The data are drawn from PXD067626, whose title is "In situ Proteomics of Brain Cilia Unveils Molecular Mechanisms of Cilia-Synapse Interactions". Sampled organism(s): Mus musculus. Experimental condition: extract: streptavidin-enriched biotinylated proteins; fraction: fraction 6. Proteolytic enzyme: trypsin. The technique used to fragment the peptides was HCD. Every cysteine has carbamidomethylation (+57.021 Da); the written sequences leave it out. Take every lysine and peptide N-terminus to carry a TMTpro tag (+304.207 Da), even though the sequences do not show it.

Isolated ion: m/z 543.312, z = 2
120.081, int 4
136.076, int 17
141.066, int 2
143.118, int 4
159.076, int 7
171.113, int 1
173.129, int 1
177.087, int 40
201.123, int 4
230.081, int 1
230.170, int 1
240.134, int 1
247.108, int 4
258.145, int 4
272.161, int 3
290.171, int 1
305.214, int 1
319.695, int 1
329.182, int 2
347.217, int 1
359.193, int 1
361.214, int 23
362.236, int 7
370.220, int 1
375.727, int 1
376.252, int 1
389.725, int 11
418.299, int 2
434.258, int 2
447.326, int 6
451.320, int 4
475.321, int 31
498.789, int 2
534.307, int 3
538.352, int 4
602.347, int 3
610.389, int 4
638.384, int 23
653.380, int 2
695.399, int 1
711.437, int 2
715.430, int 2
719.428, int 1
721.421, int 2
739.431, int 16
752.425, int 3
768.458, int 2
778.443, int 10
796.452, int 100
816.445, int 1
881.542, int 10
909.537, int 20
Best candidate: GIYTGLSA, firm
Modified residues: only the fixed ones
Chemical formula: C43[13C]7H81N9[15N]2O15
Matched intensity: 80%
Backbone bonds with an ion: 6 of 7
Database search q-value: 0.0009
Protein match: Mitochondrial 2-oxoglutarate/malate carrier protein (Slc25a11, Q9CR62)
Species: Mus musculus
Peptide ends: one end was not made by the enzyme
Marked peaks: 136.076 -> imm(Y) | 143.118 -> int. GL-CO | 159.076 -> y2-H2O | 171.113 -> int. GL | 173.129 -> int. LS-CO | 177.087 -> y2 | 201.123 -> int. LS | 240.134 -> int. GLS-H2O | 258.145 -> int. GLS | 272.161 -> y3-H2O | 290.171 -> y3 | 305.214 -> cleaved tag | 329.182 -> y4-H2O | 359.193 -> int. TGLS | 362.236 -> b1 | 447.326 -> a2 | 475.321 -> b2 | 534.307 -> precursor-H2O++ | 610.389 -> a3 | 638.384 -> b3 | 711.437 -> a4 | 721.421 -> b4-H2O | 739.431 -> b4 | 768.458 -> a5 | 778.443 -> b5-H2O | 796.452 -> b5 | 881.542 -> a6 | 909.537 -> b6